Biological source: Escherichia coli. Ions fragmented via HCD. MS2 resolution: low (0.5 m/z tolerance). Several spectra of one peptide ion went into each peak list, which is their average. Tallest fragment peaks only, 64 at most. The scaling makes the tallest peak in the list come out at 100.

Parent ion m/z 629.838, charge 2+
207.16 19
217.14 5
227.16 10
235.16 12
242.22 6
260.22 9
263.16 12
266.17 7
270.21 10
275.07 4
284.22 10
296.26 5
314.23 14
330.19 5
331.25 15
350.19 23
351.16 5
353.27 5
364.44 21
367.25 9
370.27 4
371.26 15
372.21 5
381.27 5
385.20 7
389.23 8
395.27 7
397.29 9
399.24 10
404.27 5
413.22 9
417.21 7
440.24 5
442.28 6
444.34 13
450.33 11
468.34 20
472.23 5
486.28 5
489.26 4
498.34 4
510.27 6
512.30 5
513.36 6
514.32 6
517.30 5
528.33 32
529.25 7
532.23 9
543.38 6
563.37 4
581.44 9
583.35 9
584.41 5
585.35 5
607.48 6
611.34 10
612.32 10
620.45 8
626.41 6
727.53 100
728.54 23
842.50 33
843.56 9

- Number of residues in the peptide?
  12 residues in total.

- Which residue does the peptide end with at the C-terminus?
  It is lysine (K).

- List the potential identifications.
  - Q[Gln->pyro-Glu]ASFDPSVLAIK (almost certain)

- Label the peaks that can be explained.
  260.22: y2, 331.25: y3, 444.34: y4, 543.38: y5, 727.53: y7, 364.44: y7 2+, 842.50: y8, 270.21: b3, 417.21: b4, 532.23: b5, 314.23: y3-NH3, 399.24: b4-H2O, 514.32: b5-H2O, 611.34: b6-H2O, 389.23: a4, 728.54: y7 13C, 843.56: y8 13C

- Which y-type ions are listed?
  y2, y3, y4, y5, y7 and y8.

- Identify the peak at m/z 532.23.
  The identity of the m/z 532.23 peak is b5: the first 5 residues (QASFD), charge 1+.

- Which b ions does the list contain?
  b3, b4 and b5.